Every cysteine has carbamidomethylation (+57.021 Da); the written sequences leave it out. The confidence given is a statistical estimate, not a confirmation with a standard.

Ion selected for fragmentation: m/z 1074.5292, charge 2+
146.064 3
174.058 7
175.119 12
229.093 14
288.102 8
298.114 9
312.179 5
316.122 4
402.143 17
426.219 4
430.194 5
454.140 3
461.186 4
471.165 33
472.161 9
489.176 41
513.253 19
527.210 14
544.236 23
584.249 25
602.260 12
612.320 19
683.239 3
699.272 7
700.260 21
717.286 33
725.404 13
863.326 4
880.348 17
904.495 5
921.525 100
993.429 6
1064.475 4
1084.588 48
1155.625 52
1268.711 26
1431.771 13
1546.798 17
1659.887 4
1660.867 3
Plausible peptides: {"[Acetyl]-MNNSLDYLAYPVIVSNHR": 0.99}
Calculated mass: 2147.0470 Da; Precursor mass error: -1.5 ppm; Share of listed intensity explained: 91%; Protein: Sperm axonemal maintenance protein CFAP97D1 (CFAP97D1, B2RV13); Taxon: Homo sapiens; Measured neutral mass: 2147.044 Da; Stretches of unproven order: P11-V12
Interpreted peaks: 921.525 = y8, 1155.625 = y10, 1084.588 = y9, 489.176 = b4, 717.286 = b6, 471.165 = b4-H2O, 1268.711 = y11, 584.249 = b5-H2O, 700.260 = b6-NH3, 513.253 = y4, 612.320 = y5, 402.143 = b3, 1546.798 = y13, 880.348 = b7, 229.093 = NN internal, 1431.771 = y12, 725.404 = y6, 602.260 = b5, 175.119 = y1, 298.114 = NNS-H2O internal, 288.102 = b2, 174.058 = b1, 699.272 = b6-H2O, 993.429 = b8, 430.194 = NSLD internal, 904.495 = y8-NH3, 312.179 = y2, 863.326 = b7-NH3, 316.122 = NNS internal, 1659.887 = y14, 1064.475 = b9, 426.219 = y3, 146.064 = a1

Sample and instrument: Sample: Homo sapiens. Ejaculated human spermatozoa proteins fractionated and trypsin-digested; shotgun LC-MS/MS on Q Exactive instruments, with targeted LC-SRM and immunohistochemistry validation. Conditions of this sample: material: ejaculated spermatozoa. Protein digestion was performed with trypsin. The spectra were recorded with HCD fragmentation.